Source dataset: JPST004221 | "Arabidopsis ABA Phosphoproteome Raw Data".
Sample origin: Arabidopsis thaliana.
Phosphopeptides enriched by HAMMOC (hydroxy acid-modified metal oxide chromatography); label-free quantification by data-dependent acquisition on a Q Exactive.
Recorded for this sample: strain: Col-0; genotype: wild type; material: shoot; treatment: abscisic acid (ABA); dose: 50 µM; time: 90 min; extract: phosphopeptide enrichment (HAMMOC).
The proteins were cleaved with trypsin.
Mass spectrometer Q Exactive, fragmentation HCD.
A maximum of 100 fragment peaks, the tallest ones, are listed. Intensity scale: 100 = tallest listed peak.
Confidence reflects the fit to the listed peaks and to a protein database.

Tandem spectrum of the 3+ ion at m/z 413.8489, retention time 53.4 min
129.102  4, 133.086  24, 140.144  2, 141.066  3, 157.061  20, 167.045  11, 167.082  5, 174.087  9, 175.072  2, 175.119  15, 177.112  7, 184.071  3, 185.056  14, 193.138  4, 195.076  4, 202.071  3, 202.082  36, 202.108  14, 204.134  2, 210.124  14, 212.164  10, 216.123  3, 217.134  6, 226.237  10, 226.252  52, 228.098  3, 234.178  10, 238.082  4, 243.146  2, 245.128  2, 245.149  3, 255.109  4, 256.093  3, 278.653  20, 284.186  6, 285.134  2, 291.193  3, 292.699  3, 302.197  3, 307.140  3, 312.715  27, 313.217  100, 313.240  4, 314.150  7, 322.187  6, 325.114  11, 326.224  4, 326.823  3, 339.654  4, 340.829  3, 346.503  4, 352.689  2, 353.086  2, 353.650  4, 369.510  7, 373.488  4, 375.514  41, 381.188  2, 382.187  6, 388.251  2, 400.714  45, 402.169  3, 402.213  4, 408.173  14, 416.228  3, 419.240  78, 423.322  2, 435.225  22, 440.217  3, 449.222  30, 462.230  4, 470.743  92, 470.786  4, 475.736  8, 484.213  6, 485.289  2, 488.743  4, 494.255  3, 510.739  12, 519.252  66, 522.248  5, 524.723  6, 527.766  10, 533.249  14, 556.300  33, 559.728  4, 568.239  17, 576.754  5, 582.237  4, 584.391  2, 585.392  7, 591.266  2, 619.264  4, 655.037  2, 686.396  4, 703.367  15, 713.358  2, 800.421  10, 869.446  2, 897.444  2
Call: SNAS(ph)PFHPFR (almost certain)
Chemical formula: C53H75N16O17P
Mass error: +1.2 ppm
Backbone bonds with an ion: 9 of 9
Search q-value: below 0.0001
Measured neutral mass: 1238.525 Da
Stretches of unproven order: none
Labelled peaks:
174.09 a2
175.12 y1
184.07 b2-18
185.06 b2-17
202.08 b2
210.12 y3^2
217.13 int(PF-28)
245.13 int(PF)
255.11 b3-18
256.09 b3-17
278.65 y4^2
285.13 int(FH)
322.19 y2
353.09 int(NAS(ph))
381.19 parent-98^3
382.19 int(PFH)
400.71 y6^2
402.21 y3-17
408.17 parent-17^3
419.24 y3
435.23 y7-98^2
470.74 y8-98^2
484.21 y7^2
527.77 y9-98^2
556.30 y4
568.24 y9-17^2
576.75 y9^2
703.37 y5
800.42 y6
869.45 y7-98